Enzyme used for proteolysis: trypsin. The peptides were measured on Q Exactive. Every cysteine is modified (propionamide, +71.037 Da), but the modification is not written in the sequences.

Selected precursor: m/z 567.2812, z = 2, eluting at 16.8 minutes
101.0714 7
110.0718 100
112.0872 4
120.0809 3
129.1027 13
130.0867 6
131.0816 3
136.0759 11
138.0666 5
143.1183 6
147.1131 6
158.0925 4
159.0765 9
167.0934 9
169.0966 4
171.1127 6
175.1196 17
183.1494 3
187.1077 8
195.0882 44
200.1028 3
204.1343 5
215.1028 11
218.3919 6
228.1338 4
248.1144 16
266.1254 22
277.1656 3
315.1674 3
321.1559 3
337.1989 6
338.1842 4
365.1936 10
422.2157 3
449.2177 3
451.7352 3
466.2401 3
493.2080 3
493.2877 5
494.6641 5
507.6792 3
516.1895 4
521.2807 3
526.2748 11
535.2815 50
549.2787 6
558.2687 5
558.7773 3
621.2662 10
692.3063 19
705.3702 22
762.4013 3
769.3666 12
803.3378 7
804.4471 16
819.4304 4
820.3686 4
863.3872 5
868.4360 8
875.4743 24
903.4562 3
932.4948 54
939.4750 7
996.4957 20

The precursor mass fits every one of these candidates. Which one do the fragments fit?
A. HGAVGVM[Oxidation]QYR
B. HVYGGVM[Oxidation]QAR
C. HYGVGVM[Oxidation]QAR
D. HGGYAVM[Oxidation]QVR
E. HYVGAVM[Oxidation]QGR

The peptide is HGAVGVM[Oxidation]QYR (A).

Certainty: 0.99
Labelled peaks: 110.0718: imm. H; 932.4948: y(9)-CH4SO; 535.2815: precursor-CH4SO²⁺; 195.0882: b(2); 875.4743: y(8)-CH4SO; 266.1254: b(3); 705.3702: y(6)-CH4SO; 996.4957: y(9); 175.1196: y(1); 248.1144: b(3)-H2O; 769.3666: y(6); 136.0759: imm. Y; 365.1936: b(4); 167.0934: a(2); 868.4360: y(7); 939.4750: y(8); 101.0714: imm. Q; 337.1989: a(4); 143.1183: internal AV-CO; 549.2787: y(4)-CH4SO; 171.1127: internal AV; 493.2877: a(6); 228.1338: internal GAV; 158.0925: y(1)-NH3; 112.0872: imm. R-NH3; 338.1842: y(2); 321.1559: y(2)-NH3; 422.2157: b(5); 449.2177: y(3)-NH3; 521.2807: b(6); 466.2401: y(3)